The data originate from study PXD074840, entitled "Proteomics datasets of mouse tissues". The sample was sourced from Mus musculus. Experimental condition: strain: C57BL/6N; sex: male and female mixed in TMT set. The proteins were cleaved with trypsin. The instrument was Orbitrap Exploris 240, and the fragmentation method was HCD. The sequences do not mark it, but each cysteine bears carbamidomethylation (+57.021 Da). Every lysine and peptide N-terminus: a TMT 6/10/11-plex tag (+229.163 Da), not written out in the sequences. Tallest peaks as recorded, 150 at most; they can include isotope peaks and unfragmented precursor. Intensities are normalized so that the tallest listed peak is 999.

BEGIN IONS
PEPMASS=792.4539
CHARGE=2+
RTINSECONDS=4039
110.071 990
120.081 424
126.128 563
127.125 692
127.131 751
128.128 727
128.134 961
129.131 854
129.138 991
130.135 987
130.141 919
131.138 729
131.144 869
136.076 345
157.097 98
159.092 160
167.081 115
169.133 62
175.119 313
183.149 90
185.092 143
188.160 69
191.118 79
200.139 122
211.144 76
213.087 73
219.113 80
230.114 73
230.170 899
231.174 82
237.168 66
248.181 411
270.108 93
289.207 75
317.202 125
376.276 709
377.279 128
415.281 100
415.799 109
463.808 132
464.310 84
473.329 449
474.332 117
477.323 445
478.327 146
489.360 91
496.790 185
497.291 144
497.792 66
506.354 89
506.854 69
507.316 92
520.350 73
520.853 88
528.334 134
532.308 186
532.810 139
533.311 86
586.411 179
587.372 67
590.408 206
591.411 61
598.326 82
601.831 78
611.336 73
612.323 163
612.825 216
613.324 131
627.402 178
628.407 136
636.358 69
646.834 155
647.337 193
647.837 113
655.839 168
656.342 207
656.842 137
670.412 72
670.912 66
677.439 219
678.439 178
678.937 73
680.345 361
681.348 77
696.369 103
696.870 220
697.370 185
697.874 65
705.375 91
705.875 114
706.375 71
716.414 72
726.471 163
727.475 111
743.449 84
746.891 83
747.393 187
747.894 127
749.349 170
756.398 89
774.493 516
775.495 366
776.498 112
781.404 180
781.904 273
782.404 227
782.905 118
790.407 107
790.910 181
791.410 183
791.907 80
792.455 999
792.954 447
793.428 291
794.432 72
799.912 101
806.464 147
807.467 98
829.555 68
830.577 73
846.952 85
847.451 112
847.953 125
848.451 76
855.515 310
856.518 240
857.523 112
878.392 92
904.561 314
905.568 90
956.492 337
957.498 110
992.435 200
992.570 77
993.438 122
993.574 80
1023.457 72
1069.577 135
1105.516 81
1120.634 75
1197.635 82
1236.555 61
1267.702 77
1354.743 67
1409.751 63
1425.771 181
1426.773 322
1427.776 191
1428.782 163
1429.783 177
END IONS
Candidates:
1) SFTDLYIQVIR	very high, 99%
Monoisotopic mass: 1582.8922 Da
Mass error: +0.7 ppm
Backbone bonds with an ion: 7 of 10
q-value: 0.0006
Species: Mus musculus
Precursor neutral mass: 1582.893 Da
Order taken from the database: T3-D4, L5-Y6, V9-I10
Fragment assignments:
y1 175.119
y7 904.561
y9 1120.634
y10 1267.702
b1 317.202
b4 680.345
b6 956.492
b7 1069.577
b8 1197.635
a1 289.207
p²⁺ 792.455
immonium F 120.081
immonium Y 136.076
tag ion 230.170
reporter ion 126.128
reporter ion 127.125
reporter ion 127.131
reporter ion 128.128
reporter ion 128.134
reporter ion 129.131
reporter ion 129.138
reporter ion 130.135
reporter ion 130.141
reporter ion 131.138
reporter ion 131.144
tag ion M+1 231.174
b4 M+1 681.348
p²⁺ M+1 792.954
y7 M+1 905.568
b6 M+1 957.498